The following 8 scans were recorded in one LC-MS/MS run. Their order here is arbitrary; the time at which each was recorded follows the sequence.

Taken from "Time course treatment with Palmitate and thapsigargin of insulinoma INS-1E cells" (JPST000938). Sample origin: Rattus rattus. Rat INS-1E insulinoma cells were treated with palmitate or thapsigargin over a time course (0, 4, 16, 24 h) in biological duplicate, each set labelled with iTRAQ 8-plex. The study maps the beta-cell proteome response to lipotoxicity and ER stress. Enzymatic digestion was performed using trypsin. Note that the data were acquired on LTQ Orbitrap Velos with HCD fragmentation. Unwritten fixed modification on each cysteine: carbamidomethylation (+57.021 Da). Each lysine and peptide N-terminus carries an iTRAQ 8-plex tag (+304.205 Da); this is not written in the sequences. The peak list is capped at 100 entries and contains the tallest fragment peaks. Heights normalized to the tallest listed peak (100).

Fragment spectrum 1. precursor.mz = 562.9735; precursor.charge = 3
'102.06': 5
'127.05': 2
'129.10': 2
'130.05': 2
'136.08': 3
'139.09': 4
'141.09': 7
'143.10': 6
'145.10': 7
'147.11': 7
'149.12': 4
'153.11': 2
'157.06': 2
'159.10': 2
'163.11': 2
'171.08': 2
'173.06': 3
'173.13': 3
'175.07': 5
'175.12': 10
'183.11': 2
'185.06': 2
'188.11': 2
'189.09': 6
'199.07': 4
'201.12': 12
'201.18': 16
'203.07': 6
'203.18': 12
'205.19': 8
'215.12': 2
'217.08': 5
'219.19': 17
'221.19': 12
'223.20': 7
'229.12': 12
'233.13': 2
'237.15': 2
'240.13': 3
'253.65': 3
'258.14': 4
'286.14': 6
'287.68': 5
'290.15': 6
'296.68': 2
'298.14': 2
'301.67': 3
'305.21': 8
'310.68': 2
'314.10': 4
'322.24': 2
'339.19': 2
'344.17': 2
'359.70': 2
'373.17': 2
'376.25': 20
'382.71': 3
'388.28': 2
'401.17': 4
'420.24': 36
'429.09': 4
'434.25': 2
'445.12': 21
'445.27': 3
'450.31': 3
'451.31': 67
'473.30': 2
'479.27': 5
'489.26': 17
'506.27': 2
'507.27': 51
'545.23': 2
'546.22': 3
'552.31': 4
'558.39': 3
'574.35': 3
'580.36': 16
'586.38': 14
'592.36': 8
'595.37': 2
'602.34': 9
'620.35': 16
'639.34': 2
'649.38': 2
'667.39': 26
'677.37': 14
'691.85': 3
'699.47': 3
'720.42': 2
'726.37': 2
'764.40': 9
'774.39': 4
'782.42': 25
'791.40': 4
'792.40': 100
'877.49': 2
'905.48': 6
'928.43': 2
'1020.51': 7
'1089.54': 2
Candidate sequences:
1. DSIGDIDSEK (prob. 0.99)
Peak annotations:
- E immonium, 102.06
- internal GD, 173.06
- internal SI-CO, 173.13
- internal DS-CO, 175.07
- internal SI-H2O, 183.11
- internal DS-H2O, 185.06
- internal SE-CO, 189.09
- internal SE-H2O, 199.07
- internal SI, 201.12
- internal DS, 203.07
- internal SE, 217.08
- internal DI, 229.12
- internal SIG-H2O, 240.13
- internal SIG, 258.14
- internal IGD, 286.14
- cleaved tag, 305.21
- internal SIGD, 373.17
- y4-H2O^2+, 382.71
- internal GDID, 401.17
- b1, 420.24
- y1, 451.31
- a2, 479.27
- b2-H2O, 489.26
- b2, 507.27
- y2, 580.36
- a3, 592.36
- b3-H2O, 602.34
- b3, 620.35
- y3-H2O, 649.38
- y3, 667.39
- b4, 677.37
- y4-H2O, 764.40
- b5-H2O, 774.39
- y4, 782.42
- b5, 792.40
- y5-H2O, 877.49
- b6, 905.48
- b7, 1020.51
- b8-H2O, 1089.54
Retention time: 32.2 min

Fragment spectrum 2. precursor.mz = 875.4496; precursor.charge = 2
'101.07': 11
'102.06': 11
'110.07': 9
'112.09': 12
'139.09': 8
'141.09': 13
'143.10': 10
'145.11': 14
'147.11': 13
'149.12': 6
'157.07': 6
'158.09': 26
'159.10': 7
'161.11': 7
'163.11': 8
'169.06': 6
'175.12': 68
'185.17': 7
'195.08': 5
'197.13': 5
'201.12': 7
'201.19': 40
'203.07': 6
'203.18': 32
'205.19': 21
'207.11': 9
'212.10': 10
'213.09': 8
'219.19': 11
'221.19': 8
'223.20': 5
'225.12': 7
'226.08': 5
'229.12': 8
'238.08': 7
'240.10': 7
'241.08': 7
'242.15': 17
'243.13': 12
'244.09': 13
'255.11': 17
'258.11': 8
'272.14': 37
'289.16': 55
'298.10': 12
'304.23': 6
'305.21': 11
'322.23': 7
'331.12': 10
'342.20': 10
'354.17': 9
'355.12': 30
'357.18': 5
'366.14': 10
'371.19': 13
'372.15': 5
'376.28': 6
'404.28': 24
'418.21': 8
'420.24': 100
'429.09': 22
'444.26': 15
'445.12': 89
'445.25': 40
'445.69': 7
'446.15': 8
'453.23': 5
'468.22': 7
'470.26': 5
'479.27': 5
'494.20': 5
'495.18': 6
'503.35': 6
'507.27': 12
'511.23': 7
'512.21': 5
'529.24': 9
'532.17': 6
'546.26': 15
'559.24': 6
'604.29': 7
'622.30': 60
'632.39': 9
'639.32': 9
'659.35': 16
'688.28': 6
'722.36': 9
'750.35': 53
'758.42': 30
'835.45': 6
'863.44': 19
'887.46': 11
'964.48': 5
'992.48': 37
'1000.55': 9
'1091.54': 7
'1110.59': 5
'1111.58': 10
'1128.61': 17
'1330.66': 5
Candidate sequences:
1. DSDQLEVIQENR (prob. 0.99)
Peak annotations:
- Q immonium, 101.07
- E immonium, 102.06
- R-NH3 immonium, 112.09
- y1-NH3, 158.09
- y1, 175.12
- internal EV-CO, 201.12
- internal SD, 203.07
- internal LE-H2O, 225.12
- internal EV, 229.12
- internal QE-H2O, 240.10
- internal QL, 242.15
- internal LE, 243.13
- internal DQ, 244.09
- internal QE, 258.11
- y2-NH3, 272.14
- y2, 289.16
- cleaved tag, 305.21
- internal SDQ, 331.12
- internal LEV, 342.20
- internal DQL, 357.18
- y6-NH3^2+, 371.19
- internal QEN, 372.15
- y3, 418.21
- b1, 420.24
- internal QLEV, 470.26
- a2, 479.27
- b2, 507.27
- y4-NH3, 529.24
- y4, 546.26
- b3-H2O, 604.29
- b3, 622.30
- y5, 659.35
- a4, 722.36
- b4, 750.35
- y6, 758.42
- a5, 835.45
- b5, 863.44
- y7, 887.46
- a6, 964.48
- b6, 992.48
- y8, 1000.55
- b7, 1091.54
- y9-H2O, 1110.59
- y9-NH3, 1111.58
- y9, 1128.61
- y11, 1330.66
Retention time: 34.4 min

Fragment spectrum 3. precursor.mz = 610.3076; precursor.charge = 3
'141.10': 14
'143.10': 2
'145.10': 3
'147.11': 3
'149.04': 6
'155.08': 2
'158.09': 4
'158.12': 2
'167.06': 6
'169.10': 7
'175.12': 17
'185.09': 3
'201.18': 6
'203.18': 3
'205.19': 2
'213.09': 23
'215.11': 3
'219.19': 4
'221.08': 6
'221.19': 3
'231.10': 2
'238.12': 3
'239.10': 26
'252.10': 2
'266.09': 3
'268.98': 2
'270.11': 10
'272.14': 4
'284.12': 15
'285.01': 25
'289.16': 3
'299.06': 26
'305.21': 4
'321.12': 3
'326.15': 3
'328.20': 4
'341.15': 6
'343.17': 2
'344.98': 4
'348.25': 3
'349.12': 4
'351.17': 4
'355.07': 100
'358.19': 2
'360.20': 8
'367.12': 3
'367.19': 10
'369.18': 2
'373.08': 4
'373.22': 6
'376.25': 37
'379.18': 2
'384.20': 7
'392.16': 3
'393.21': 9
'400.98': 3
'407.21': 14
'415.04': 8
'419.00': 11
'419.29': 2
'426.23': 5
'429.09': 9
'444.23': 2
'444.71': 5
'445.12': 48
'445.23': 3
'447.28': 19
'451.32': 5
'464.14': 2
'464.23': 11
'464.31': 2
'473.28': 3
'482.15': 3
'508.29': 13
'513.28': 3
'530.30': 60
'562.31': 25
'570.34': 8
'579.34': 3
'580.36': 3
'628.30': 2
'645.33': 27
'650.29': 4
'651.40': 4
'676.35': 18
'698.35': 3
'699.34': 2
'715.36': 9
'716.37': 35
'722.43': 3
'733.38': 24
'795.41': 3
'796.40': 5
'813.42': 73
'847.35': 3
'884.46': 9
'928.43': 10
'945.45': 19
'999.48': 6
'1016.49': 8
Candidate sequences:
1. AADNGPDAPADGLANR (prob. 0.99)
Peak annotations:
- internal AP-CO, 141.10
- internal GP, 155.08
- y1-NH3, 158.09
- internal AP, 169.10
- y1, 175.12
- internal PD-CO, 185.09
- internal PD, 213.09
- internal GPD, 270.11
- y2-NH3, 272.14
- internal PDA, 284.12
- y2, 289.16
- cleaved tag, 305.21
- internal GPDA, 341.15
- y3-NH3, 343.17
- a1, 348.25
- y3, 360.20
- b1, 376.25
- y8^2+, 407.21
- a2, 419.29
- b2, 447.28
- y4, 473.28
- y5-NH3, 513.28
- y5, 530.30
- b3, 562.31
- y6-NH3, 628.30
- y6, 645.33
- b4, 676.35
- y7-H2O, 698.35
- y7-NH3, 699.34
- b5-H2O, 715.36
- y7, 716.37
- b5, 733.38
- y8-H2O, 795.41
- y8-NH3, 796.40
- y8, 813.42
- y9, 884.46
- b7-NH3, 928.43
- b7, 945.45
- y10, 999.48
- b8, 1016.49
Retention time: 20.4 min

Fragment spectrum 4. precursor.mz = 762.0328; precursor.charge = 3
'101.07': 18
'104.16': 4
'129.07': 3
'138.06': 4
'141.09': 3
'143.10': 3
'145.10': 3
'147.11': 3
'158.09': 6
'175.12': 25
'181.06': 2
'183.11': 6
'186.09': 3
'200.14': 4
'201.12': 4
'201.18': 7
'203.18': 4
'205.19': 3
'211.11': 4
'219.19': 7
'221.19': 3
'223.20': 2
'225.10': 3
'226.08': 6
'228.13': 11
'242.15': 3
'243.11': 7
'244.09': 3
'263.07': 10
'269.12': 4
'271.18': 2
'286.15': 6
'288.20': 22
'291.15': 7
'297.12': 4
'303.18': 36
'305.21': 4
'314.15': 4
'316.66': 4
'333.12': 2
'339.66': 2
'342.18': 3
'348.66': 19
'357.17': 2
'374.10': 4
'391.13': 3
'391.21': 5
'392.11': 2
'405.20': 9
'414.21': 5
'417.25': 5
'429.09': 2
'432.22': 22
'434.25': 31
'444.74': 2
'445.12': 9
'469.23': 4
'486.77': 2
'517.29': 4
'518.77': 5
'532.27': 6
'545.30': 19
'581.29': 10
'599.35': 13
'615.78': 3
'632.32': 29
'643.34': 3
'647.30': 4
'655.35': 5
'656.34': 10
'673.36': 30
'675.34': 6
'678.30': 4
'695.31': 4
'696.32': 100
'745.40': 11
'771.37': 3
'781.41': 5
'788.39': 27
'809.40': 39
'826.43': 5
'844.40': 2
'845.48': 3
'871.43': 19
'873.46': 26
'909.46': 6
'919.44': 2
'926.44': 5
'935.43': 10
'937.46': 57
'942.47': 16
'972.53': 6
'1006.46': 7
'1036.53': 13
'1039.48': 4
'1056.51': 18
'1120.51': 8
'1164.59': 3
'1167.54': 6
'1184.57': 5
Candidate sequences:
1. EM[Oxidation]DLQVQNAM[Oxidation]DQLEQR (prob. 0.99)
Peak annotations:
- Q immonium, 101.07
- y1-NH3, 158.09
- y1, 175.12
- internal NA, 186.09
- internal QV-CO, 200.14
- internal QV, 228.13
- internal LQ, 242.15
- internal QN, 243.11
- internal DQ, 244.09
- internal M[Oxidation]D, 263.07
- y2-NH3, 286.15
- y2, 303.18
- cleaved tag, 305.21
- internal QNA, 314.15
- internal NAM[Oxidation], 333.12
- internal VQN, 342.18
- internal DLQ, 357.17
- internal M[Oxidation]DQ, 391.13
- y3-H2O, 414.21
- y3, 432.22
- b1, 434.25
- b2-CH4SO, 517.29
- y4, 545.30
- b2, 581.29
- y10-H2O^2+, 615.78
- b3-CH4SO, 632.32
- y5-H2O, 655.35
- y5-NH3, 656.34
- y5, 673.36
- b3-H2O, 678.30
- b3, 696.32
- b4-CH4SO, 745.40
- y6-NH3, 771.37
- a4, 781.41
- y6, 788.39
- b4, 809.40
- y7-CH4SO, 871.43
- b5-CH4SO, 873.46
- a5, 909.46
- b5-H2O, 919.44
- y7, 935.43
- b5, 937.46
- y8-CH4SO, 942.47
- b6-CH4SO, 972.53
- y8, 1006.46
- b6, 1036.53
- y9-CH4SO, 1056.51
- y9, 1120.51
- b7, 1164.59
- y10-CH4SO, 1184.57
Retention time: 36.6 min

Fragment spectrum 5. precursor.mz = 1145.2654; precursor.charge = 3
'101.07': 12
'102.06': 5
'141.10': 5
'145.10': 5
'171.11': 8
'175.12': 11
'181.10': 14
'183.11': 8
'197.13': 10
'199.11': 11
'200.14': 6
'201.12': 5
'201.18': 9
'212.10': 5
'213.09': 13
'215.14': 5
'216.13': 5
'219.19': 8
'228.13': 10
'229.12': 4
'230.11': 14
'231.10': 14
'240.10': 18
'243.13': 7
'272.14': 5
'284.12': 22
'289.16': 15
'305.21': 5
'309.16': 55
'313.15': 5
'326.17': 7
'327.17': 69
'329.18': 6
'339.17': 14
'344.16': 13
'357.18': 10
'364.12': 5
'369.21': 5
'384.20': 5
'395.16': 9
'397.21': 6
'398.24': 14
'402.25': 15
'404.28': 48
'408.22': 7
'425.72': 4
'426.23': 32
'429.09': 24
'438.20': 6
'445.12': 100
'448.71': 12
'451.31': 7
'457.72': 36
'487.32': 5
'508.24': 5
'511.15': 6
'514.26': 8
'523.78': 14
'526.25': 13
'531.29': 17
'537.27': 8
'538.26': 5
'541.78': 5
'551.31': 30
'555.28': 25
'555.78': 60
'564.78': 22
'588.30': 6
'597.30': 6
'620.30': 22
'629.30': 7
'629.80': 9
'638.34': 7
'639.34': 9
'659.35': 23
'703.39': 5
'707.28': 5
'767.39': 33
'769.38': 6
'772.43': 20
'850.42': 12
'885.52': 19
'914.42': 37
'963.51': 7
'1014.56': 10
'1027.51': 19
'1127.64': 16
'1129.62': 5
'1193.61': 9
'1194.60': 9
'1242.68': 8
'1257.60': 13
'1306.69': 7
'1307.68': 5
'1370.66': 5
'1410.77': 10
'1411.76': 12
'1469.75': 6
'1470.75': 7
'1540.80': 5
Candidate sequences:
1. VM[Oxidation]SEM[Oxidation]LTELVPTQVEPADLELLQELNR (prob. 0.99)
Peak annotations:
- Q immonium, 101.07
- E immonium, 102.06
- y1, 175.12
- y2-NH3, 272.14
- internal PAD, 284.12
- y2, 289.16
- cleaved tag, 305.21
- internal PTQ-H2O, 309.16
- internal VEP, 326.17
- internal PTQ, 327.17
- internal TQV, 329.18
- internal QVE-H2O, 339.17
- internal QVE, 357.18
- internal M[Oxidation]SE, 364.12
- internal VEPA, 397.21
- y3, 402.25
- b1, 404.28
- internal VPTQ, 426.23
- b2-CH4SO, 487.32
- internal M[Oxidation]SEM[Oxidation], 511.15
- y4-NH3, 514.26
- internal PADLE, 526.25
- y4, 531.29
- b2, 551.31
- internal PTQVE, 555.28
- b3, 638.34
- internal PADLEL, 639.34
- y5, 659.35
- b4-CH4SO, 703.39
- b4, 767.39
- y6, 772.43
- b5-CH4SO, 850.42
- y7, 885.52
- b5, 914.42
- b6-CH4SO, 963.51
- y8, 1014.56
- b6, 1027.51
- y9, 1127.64
- b8-CH4SO, 1193.61
- b8-CH4SO isotope, 1194.60
- y10, 1242.68
- b8, 1257.60
- b9-CH4SO, 1306.69
- b9-CH4SO isotope, 1307.68
- b10, 1469.75
- b10 isotope, 1470.75
Retention time: 53.5 min

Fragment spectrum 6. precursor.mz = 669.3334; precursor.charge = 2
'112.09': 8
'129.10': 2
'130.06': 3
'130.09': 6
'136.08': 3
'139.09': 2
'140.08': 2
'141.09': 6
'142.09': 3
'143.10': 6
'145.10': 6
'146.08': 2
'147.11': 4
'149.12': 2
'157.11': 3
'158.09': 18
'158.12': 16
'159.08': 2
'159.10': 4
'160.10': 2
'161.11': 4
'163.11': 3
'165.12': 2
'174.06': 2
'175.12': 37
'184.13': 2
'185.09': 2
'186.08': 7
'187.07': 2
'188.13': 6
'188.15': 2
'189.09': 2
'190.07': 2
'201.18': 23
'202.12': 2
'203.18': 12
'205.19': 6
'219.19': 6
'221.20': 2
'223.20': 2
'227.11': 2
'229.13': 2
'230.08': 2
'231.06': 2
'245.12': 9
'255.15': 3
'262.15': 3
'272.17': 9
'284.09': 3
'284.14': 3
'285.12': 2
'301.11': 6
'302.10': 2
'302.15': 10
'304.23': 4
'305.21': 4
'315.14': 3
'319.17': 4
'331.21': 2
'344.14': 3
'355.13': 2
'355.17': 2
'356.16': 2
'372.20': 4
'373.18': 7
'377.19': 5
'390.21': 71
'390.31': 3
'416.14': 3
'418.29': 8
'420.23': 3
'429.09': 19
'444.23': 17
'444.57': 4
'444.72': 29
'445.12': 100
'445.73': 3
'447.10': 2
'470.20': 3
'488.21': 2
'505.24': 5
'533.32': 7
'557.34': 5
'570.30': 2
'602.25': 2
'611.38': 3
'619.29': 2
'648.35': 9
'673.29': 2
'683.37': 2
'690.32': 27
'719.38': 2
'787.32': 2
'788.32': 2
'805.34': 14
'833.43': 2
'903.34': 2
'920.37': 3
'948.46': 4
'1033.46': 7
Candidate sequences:
1. LDDANDAGSR (prob. 0.99)
Peak annotations:
- R-NH3 immonium, 112.09
- y1-H2O, 157.11
- y1-NH3, 158.09
- y1, 175.12
- y2-NH3, 245.12
- y2, 262.15
- internal DAN, 301.11
- internal DDA, 302.10
- y3-NH3, 302.15
- cleaved tag, 305.21
- y3, 319.17
- y4-H2O, 372.20
- y4-NH3, 373.18
- y4, 390.21
- a1, 390.31
- internal DDAN, 416.14
- b1, 418.29
- y5-NH3, 488.21
- y5, 505.24
- b2, 533.32
- y6-NH3, 602.25
- y6, 619.29
- b3, 648.35
- y7-NH3, 673.29
- y7, 690.32
- b4, 719.38
- y8-H2O, 787.32
- y8-NH3, 788.32
- y8, 805.34
- b5, 833.43
- y9-NH3, 903.34
- y9, 920.37
- b6, 948.46
Retention time: 16.3 min

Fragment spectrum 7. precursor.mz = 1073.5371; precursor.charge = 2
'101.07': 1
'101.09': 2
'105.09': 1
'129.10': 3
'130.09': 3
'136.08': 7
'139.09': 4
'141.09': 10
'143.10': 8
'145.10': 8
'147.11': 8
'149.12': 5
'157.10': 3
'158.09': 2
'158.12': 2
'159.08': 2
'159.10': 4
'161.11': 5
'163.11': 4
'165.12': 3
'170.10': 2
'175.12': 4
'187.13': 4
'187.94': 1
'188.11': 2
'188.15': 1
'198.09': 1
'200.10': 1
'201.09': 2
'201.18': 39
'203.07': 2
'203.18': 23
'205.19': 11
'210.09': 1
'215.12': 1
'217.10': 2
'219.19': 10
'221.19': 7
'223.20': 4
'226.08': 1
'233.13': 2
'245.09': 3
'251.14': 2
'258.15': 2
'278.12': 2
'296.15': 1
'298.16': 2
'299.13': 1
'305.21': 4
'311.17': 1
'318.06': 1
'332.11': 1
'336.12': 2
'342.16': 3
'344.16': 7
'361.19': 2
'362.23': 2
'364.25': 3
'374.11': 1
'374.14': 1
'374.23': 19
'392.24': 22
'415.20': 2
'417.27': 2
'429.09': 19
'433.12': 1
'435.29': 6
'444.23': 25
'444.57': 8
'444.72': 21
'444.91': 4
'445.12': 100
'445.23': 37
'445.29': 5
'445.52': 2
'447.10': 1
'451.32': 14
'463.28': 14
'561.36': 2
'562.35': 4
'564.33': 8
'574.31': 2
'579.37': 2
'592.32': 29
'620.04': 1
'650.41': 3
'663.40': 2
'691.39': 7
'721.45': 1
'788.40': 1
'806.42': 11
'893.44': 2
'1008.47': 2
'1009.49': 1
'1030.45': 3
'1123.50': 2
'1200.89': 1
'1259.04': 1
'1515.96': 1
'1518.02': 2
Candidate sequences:
1. SAEVDSDDTGGSAAQK (prob. 0.99)
Peak annotations:
- Q immonium, 101.07
- cleaved tag, 305.21
- internal DDT, 332.11
- a1, 364.25
- b1, 392.24
- internal DSDD, 433.12
- a2, 435.29
- y1, 451.32
- b2, 463.28
- y2-H2O, 561.36
- y2-NH3, 562.35
- a3, 564.33
- b3-H2O, 574.31
- y2, 579.37
- b3, 592.32
- y3, 650.41
- a4, 663.40
- b4, 691.39
- y4, 721.45
- b5-H2O, 788.40
- b5, 806.42
- b6, 893.44
- b7, 1008.47
- b8, 1123.50
Retention time: 14.9 min

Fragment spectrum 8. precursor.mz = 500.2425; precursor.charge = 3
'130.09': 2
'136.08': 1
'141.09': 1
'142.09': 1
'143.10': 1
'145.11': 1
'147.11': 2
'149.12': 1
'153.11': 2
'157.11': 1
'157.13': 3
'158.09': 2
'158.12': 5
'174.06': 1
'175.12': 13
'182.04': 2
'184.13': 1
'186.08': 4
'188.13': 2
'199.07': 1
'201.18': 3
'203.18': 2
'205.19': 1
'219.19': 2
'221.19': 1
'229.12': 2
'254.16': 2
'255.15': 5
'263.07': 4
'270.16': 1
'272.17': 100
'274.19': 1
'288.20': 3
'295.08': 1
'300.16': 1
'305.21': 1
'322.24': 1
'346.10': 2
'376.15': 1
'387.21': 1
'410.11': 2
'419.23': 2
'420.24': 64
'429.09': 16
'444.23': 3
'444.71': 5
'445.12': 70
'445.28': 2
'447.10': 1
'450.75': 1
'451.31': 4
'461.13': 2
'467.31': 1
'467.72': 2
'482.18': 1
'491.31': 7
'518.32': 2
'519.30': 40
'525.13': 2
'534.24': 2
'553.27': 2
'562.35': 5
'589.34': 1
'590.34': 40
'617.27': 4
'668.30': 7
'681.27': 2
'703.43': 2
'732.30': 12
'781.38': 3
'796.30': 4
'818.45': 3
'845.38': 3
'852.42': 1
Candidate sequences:
1. DVAIDM[Oxidation]M[Oxidation]DPR (prob. 0.99)
Peak annotations:
- y1-H2O, 157.11
- y1-NH3, 158.09
- y1, 175.12
- internal ID, 229.12
- y2-H2O, 254.16
- y2-NH3, 255.15
- internal DM[Oxidation], 263.07
- y2, 272.17
- internal M[Oxidation]M[Oxidation], 295.08
- internal AID, 300.16
- cleaved tag, 305.21
- internal IDM[Oxidation], 376.15
- y3, 387.21
- internal DM[Oxidation]M[Oxidation], 410.11
- b1, 420.24
- a2, 491.31
- b2, 519.30
- internal DM[Oxidation]M[Oxidation]D, 525.13
- y4, 534.24
- a3, 562.35
- b3, 590.34
- y5-CH4SO, 617.27
- y5, 681.27
- b4, 703.43
- y6-CH4SO, 732.30
- y6, 796.30
- b5, 818.45
- y7-CH4SO, 845.38
Retention time: 24.5 min